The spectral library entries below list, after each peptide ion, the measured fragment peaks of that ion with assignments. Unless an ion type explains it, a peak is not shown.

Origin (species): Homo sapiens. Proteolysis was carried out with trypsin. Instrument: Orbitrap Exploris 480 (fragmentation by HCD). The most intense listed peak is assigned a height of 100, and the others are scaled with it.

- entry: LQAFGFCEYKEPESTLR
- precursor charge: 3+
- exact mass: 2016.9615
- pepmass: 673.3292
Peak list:
(120.081,100.0) imm F;(136.076,76.2) imm Y;(175.119,35.1) y1;(191.118,18.2) internal AF-CO;(219.112,14.4) internal AF;(225.123,21.8) b2-NH3;
(242.150,55.0) b2;(276.134,10.8) internal AFG;(288.204,11.3) y2;(292.165,15.4) internal YK;(313.187,17.9) b3;(476.285,13.6) y4;
(702.379,96.1) y6;(779.869,22.4) y13(2+);(831.420,50.8) y7;(853.400,23.6) y14(2+);(888.917,35.2) y15(2+);(944.435,12.7) y16-NH3(2+);
(959.517,40.2) y8;(1122.575,26.7) y9;(1251.622,15.0) y10;(1354.629,20.0) y11;(1558.723,9.9) y13
Confidence: 99%

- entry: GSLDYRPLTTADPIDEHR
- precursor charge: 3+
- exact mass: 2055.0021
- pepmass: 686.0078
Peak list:
(136.076,39.3) imm Y;(175.119,32.7) y1;(240.135,15.2) b3-H2O;(312.179,18.6) y2;(383.695,51.1) y6(2+);(441.217,23.1) y3;
(556.244,42.4) y4;(669.329,22.5) y5;(692.339,10.7) b6;(766.383,100.0) y6;(842.418,23.7) y14(2+);(881.407,22.0) y7;
(899.935,20.4) y15(2+);(952.440,12.7) y8;(1290.628,29.1) b12
Confidence: 99%